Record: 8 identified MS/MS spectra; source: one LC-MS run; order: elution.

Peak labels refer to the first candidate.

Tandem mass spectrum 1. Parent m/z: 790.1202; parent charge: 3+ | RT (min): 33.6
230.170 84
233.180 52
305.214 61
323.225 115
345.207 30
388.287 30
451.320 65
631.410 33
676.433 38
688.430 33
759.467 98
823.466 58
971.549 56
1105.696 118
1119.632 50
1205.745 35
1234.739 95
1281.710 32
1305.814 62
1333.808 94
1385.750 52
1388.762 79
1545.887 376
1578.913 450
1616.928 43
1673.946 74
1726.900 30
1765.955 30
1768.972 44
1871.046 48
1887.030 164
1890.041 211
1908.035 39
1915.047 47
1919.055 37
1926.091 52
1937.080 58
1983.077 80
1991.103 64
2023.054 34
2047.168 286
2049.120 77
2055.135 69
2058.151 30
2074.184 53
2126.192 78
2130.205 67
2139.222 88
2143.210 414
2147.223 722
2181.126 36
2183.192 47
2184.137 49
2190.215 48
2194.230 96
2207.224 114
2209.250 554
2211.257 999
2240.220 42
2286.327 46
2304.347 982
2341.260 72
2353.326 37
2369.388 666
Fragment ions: {"y_1 +K[TMTpro]": 451.320, "y_5": 823.466, "b_4": 1105.696, "b_5 +E": 1234.739, "b_6 +V": 1333.808, "b_8 +PD": 1545.887, "b_9 +A": 1616.928, "b_10 +G": 1673.946, "y_3-CH4SO": 631.410, "y_4-CH4SO": 688.430, "y_5-CH4SO": 759.467, "y_7-CH4SO": 971.549, "a_6": 1305.814, "whole tag": 305.214}
ID: [TMTpro]-K[TMTpro]RPDEVPDAGPM[Oxidation]K[TMTpro] - fairly high, 90%
Modifications: a TMTpro tag on the N-terminus, a TMTpro tag on K1, oxidation on M12 and a TMTpro tag on K13; Backbone bonds with an ion: 7 of 12; Neutral mass: 2367.339 Da

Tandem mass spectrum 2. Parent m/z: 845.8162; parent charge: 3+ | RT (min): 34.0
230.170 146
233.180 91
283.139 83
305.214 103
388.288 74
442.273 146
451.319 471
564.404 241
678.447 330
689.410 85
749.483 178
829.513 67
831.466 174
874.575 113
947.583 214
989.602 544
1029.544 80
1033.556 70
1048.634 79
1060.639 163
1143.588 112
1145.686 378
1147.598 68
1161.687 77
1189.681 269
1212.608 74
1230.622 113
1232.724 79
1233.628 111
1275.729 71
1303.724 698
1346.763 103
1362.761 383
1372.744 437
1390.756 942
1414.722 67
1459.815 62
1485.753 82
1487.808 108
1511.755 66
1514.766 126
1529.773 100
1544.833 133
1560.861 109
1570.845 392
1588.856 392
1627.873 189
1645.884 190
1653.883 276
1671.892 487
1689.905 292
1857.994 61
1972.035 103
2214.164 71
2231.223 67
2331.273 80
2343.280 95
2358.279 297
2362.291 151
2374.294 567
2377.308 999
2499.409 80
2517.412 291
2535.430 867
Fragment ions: {"y_1 +K[TMTpro]": 451.319, "y_2 +L": 564.404, "y_3 +N": 678.447, "y_4 +A": 749.483, "y_6 +TP": 947.583, "y_7 +T": 1048.634, "y_8 +P": 1145.686, "y_9 +S": 1232.724, "y_10 +N": 1346.763, "b_1 +[TMTpro]-H": 442.273, "b_2 +K[TMTpro]": 874.575, "b_3 +D": 989.602, "b_4 +A": 1060.639, "b_5 +E": 1189.681, "b_6 +N": 1303.724, "b_7 +S": 1390.756, "b_8 +P": 1487.808, "b_9 +T": 1588.856, "b_10 +T": 1689.905, "b_12 +PA": 1857.994, "b_13 +N": 1972.035, "y_5-NH3": 829.513, "b_7-H2O": 1372.744, "b_9-H2O": 1570.845, "b_10-H2O": 1671.892, "a_5": 1161.687, "a_6": 1275.729, "a_7": 1362.761, "a_8": 1459.815, "a_9": 1560.861, "precursor": 2535.430, "PAN internal": 283.139, "whole tag": 305.214}
ID: [TMTpro]-HK[TMTpro]DAENSPTTPANLK[TMTpro] - high, 99%
Modifications: a TMTpro tag on the N-terminus, a TMTpro tag on K2 and a TMTpro tag on K15; Backbone bonds with an ion: 14 of 14; Neutral mass: 2534.427 Da

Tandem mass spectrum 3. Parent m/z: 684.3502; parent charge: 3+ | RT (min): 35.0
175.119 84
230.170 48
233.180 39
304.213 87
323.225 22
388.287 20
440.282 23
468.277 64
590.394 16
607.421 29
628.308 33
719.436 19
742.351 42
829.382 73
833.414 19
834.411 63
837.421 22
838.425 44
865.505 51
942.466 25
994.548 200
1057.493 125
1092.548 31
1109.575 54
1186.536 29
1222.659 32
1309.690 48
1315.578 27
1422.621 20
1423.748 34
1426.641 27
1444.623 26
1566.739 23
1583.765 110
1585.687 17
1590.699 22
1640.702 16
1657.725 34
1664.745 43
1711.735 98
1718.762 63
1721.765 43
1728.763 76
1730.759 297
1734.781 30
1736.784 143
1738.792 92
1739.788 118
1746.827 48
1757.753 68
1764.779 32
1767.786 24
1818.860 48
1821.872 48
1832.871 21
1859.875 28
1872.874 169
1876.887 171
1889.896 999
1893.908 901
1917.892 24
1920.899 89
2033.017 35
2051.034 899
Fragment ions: {"y_1 +R": 175.119, "y_2 +K[TMTpro]": 607.421, "y_2++": 304.213, "y_4 +EE": 865.505, "y_5 +E": 994.548, "y_6 +D": 1109.575, "y_7 +L": 1222.659, "y_8 +S": 1309.690, "y_10 +C[Carbamidomethyl]N": 1583.765, "b_1 +[TMTpro]-Y": 468.277, "b_2 +C[Carbamidomethyl]": 628.308, "b_3 +N": 742.351, "b_4 +S": 829.382, "b_5 +L": 942.466, "b_6 +D": 1057.493, "b_7 +E": 1186.536, "b_8 +E": 1315.578, "b_9 +E": 1444.623, "y_2-NH3": 590.394, "y_3-NH3": 719.436, "y_6-NH3": 1092.548, "y_10-NH3": 1566.739, "a_1": 440.282, "precursor": 2051.034}
ID: [TMTpro]-YC[Carbamidomethyl]NSLDEEEK[TMTpro]R - high, 99%
Modifications: a TMTpro tag on the N-terminus, carbamidomethylation on C2 and a TMTpro tag on K10; Backbone bonds with an ion: 10 of 10; Neutral mass: 2050.029 Da

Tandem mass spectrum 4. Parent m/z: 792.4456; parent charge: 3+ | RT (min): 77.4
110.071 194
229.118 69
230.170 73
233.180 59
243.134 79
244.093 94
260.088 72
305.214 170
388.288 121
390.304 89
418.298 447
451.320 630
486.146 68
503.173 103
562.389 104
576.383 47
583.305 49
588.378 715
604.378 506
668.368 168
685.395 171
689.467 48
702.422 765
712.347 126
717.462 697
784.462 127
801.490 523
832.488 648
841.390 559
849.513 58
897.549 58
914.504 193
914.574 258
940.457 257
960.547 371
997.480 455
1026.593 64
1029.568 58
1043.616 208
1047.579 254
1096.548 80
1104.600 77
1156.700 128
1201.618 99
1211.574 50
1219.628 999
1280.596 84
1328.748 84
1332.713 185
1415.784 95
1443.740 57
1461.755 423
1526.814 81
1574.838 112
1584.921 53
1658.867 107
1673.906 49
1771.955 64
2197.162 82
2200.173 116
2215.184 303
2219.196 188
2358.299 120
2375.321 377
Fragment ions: {"y_1 +K[TMTpro]": 451.320, "y_2 +H": 588.378, "y_3 +N": 702.422, "y_4 +V": 801.490, "y_5 +I": 914.574, "y_6 +E": 1043.616, "y_7 +I": 1156.700, "y_9 +GD": 1328.748, "y_10 +S": 1415.784, "y_12 +DQ": 1658.867, "y_13 +I": 1771.955, "b_1 +[TMTpro]-L": 418.298, "b_2 +W": 604.378, "b_3 +I": 717.462, "b_4 +D": 832.488, "b_5 +Q": 960.547, "b_6 +S": 1047.579, "b_7 +G": 1104.600, "b_8 +D": 1219.628, "b_9 +I": 1332.713, "b_10 +E": 1461.755, "b_11 +I": 1574.838, "b_12 +V": 1673.906, "y_3-NH3": 685.395, "y_4-NH3": 784.462, "y_5-NH3": 897.549, "y_6-NH3": 1026.593, "y_11-NH3": 1526.814, "b_6-H2O": 1029.568, "b_8-H2O": 1201.618, "b_10-H2O": 1443.740, "a_1": 390.304, "a_2": 576.383, "a_3": 689.467, "precursor": 2375.321, "ID internal": 229.118, "IE internal": 243.134, "DQ internal": 244.093, "SGD internal": 260.088, "imm H": 110.071, "whole tag": 305.214}
ID: [TMTpro]-LWIDQSGDIEIVNHK[TMTpro] - high, 99%
Modifications: a TMTpro tag on the N-terminus and a TMTpro tag on K15; Backbone bonds with an ion: 14 of 14; Neutral mass: 2374.315 Da

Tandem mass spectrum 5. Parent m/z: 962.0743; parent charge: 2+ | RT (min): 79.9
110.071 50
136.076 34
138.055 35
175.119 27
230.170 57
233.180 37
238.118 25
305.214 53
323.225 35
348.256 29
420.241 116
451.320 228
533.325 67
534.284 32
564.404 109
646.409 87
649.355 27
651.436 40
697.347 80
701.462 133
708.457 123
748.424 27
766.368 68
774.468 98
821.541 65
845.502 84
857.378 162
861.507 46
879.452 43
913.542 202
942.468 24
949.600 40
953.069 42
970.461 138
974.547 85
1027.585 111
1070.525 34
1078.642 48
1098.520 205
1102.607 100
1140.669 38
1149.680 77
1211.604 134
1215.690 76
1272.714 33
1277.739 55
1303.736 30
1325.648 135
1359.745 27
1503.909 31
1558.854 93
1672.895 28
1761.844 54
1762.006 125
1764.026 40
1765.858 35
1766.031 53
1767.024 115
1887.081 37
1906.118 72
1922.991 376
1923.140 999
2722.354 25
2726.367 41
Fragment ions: {"y_1 +K[TMTpro]": 451.320, "y_2 +L": 564.404, "y_3 +S": 651.436, "y_4 +G": 708.457, "y_5 +L": 821.541, "y_6 +Q": 949.600, "y_7 +E": 1078.642, "y_8 +A": 1149.680, "y_9 +Q": 1277.739, "y_11 +LL": 1503.909, "b_1 +[TMTpro]-D": 420.241, "b_2 +L": 533.325, "b_3 +L": 646.409, "b_4 +Q": 774.468, "b_5 +A": 845.502, "b_6 +E": 974.547, "b_7 +Q": 1102.607, "b_8 +L": 1215.690, "b_9 +G": 1272.714, "b_10 +S": 1359.745, "precursor-H2O++": 953.069, "precursor": 1923.140, "whole tag": 305.214}
ID: [TMTpro]-DLLQAEQLGSLK[TMTpro] - high, 99%
Modifications: a TMTpro tag on the N-terminus and a TMTpro tag on K12; Backbone bonds with an ion: 11 of 11; Neutral mass: 1922.134 Da

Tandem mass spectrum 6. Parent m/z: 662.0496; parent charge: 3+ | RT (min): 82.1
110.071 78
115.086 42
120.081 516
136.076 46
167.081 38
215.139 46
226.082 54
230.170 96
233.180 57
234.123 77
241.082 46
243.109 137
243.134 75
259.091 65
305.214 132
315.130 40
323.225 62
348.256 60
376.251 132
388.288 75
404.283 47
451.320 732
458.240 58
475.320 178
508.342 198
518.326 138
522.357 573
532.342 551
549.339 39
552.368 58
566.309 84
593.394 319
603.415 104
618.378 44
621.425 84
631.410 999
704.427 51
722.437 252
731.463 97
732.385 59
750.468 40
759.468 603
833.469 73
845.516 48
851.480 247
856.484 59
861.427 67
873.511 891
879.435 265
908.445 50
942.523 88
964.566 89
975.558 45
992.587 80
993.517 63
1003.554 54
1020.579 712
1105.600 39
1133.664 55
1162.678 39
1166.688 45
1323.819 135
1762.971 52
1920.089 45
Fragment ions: {"y_1 +K[TMTpro]": 451.320, "y_2 +A": 522.357, "y_3 +A": 593.394, "y_4 +E": 722.437, "y_5 +E": 851.480, "y_6 +L": 964.566, "b_1 +[TMTpro]-A": 376.251, "b_2 +V": 475.320, "b_3 +G": 532.342, "b_4 +V": 631.410, "b_5 +Q": 759.468, "b_6 +N": 873.511, "b_7 +F": 1020.579, "b_8 +L": 1133.664, "y_4-H2O": 704.427, "y_5-H2O": 833.469, "b_6-NH3": 856.484, "b_7-NH3": 1003.554, "a_1": 348.256, "a_4": 603.415, "a_6": 845.516, "a_7": 992.587, "LE-CO internal": 215.139, "EE-H2O internal": 241.082, "QN internal": 243.109, "LE internal": 243.134, "EE internal": 259.091, "imm F": 120.081, "whole tag": 305.214}
ID: [TMTpro]-AVGVQNFLEEAAK[TMTpro] - high, 99%
Modifications: a TMTpro tag on the N-terminus and a TMTpro tag on K13; Backbone bonds with an ion: 12 of 12; Neutral mass: 1983.127 Da

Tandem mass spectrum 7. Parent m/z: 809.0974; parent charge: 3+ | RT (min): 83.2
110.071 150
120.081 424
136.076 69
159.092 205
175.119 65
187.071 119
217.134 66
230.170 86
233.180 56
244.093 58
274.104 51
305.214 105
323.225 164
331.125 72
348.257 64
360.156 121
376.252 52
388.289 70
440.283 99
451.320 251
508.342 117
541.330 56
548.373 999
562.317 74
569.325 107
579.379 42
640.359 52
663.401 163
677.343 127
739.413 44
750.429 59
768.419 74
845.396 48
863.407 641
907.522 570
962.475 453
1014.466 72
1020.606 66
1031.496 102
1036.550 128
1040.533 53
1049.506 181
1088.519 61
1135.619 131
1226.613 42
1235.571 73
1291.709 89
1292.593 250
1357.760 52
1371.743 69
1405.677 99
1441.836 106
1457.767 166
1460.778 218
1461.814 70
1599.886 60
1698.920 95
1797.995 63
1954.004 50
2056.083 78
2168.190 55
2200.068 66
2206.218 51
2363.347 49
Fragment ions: {"y_1 +K[TMTpro]": 451.320, "y_2 +P": 548.373, "y_3 +D": 663.401, "y_5 +PF": 907.522, "y_6 +L": 1020.606, "b_1 +[TMTpro]-A": 376.252, "b_3 +GE": 562.317, "b_4 +D": 677.343, "b_6 +GE": 863.407, "b_7 +V": 962.475, "b_8 +S": 1049.506, "b_10 +GE": 1235.571, "b_11 +G": 1292.593, "b_12 +L": 1405.677, "b_6-H2O": 845.396, "b_8-H2O": 1031.496, "b_9-H2O": 1088.519, "a_1": 348.257, "GE internal": 187.071, "GEG internal": 244.093, "SGE internal": 274.104, "SGEG internal": 331.125, "PFD internal": 360.156, "imm F": 120.081, "whole tag": 305.214}
ID: [TMTpro]-AGEDGEVSGEGLLPFDPK[TMTpro] - high, 99%
Modifications: a TMTpro tag on the N-terminus and a TMTpro tag on K18; Backbone bonds with an ion: 13 of 17; Neutral mass: 2424.270 Da

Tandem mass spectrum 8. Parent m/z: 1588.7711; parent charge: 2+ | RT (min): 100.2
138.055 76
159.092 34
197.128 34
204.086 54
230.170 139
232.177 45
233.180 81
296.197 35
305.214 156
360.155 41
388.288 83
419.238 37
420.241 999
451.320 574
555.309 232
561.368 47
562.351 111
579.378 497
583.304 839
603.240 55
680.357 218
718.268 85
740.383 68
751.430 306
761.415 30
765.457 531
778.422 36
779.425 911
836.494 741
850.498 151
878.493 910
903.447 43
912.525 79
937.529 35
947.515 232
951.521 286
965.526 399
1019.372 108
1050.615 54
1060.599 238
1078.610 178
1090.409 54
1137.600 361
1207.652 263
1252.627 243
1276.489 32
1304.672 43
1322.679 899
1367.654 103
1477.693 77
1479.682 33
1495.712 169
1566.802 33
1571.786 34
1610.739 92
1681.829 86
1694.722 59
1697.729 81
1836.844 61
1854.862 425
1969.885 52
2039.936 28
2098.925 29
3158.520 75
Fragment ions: {"y_1 +K[TMTpro]": 451.320, "y_2 +Q": 579.378, "y_3 +W": 765.457, "y_4 +A": 836.494, "y_5 +D": 951.521, "y_6 +W": 1137.600, "y_7 +D": 1252.627, "y_8 +D": 1367.654, "y_9 +Q": 1495.712, "y_10 +D": 1610.739, "y_12 +PF": 1854.862, "y_13 +D": 1969.885, "y_14 +E": 2098.925, "b_1 +[TMTpro]-D": 420.241, "b_2 +Y": 583.304, "b_3 +P": 680.357, "b_4 +V": 779.425, "b_5 +V": 878.493, "b_6 +S": 965.526, "b_7 +I": 1078.610, "b_8 +E": 1207.652, "b_9 +D": 1322.679, "b_11 +PF": 1566.802, "b_12 +D": 1681.829, "b_15 +QDD": 2039.936, "y_2-H2O": 561.368, "y_2-NH3": 562.351, "y_9-H2O": 1477.693, "y_12-H2O": 1836.844, "b_4-H2O": 761.415, "b_6-H2O": 947.515, "b_7-H2O": 1060.599, "b_9-H2O": 1304.672, "a_2": 555.309, "a_4": 751.430, "a_5": 850.498, "a_6": 937.529, "a_7": 1050.615, "PV internal": 197.128, "PVV internal": 296.197, "DPF internal": 360.155, "PFDQD internal": 603.240, "PFDQDD internal": 718.268, "imm W": 159.092, "whole tag": 305.214}
ID: [TMTpro]-DYPVVSIEDPFDQDDWDAWQK[TMTpro] - high, 99%
Modifications: a TMTpro tag on the N-terminus and a TMTpro tag on K21; Backbone bonds with an ion: 19 of 20; Neutral mass: 3175.528 Da

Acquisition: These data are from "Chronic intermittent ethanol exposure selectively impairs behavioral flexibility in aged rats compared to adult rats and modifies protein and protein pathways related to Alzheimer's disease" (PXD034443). Biological source: Rattus norvegicus. The sample: material: hippocampus; time: aged (70 weeks old at start); tmt mix: ethanol gavage and water gavage rats; fraction: 17. The protease here was trypsin. Note that the instrument was Q Exactive HF.